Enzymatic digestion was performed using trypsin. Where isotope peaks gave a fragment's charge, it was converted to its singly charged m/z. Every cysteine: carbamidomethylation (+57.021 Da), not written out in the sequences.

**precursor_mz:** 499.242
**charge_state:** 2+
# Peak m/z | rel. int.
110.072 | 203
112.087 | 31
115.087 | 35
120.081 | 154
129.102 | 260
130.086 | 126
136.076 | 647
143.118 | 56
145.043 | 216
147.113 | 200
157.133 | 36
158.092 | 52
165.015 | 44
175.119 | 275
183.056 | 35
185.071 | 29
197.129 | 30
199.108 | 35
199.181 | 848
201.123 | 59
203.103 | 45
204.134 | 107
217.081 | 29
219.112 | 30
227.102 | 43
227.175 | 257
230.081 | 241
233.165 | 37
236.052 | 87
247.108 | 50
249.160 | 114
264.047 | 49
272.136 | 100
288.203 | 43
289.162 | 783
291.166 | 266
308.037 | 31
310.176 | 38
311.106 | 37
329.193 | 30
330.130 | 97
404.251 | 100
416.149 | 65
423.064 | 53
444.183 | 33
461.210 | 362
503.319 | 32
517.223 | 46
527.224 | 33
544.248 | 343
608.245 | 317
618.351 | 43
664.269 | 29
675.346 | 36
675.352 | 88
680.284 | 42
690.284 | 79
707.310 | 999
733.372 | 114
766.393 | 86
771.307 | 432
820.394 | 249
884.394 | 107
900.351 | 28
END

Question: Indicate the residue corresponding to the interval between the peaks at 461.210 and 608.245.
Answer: With a residue mass of 147.035, methionine (M) with oxidation matches the gap of 147.035.

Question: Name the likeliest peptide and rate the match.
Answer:
1) ILYM[Oxidation]GDNR (prob. 0.99)

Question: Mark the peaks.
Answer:
- 707.31: y6-CH4SO
- 199.18: a2
- 289.16: y2
- 136.08: Y immonium
- 771.31: y6
- 461.21: y4
- 544.25: y5-CH4SO
- 608.25: y5
- 175.12: y1
- 227.18: b2
- 820.39: y7-CH4SO
- 884.39: y7
- 272.14: y2-NH3
- 158.09: y1-NH3
- 311.11: internal YM[Oxidation]
- 444.18: y4-NH3
- 112.09: R-NH3 immonium

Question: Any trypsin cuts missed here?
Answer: Missed sites: 0.

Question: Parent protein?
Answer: Nuclear RNA export factor 1 (LOC118267405, A0A2H1V3Z6, Spodoptera frugiperda), residues 273 to 280.

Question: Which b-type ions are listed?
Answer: b2.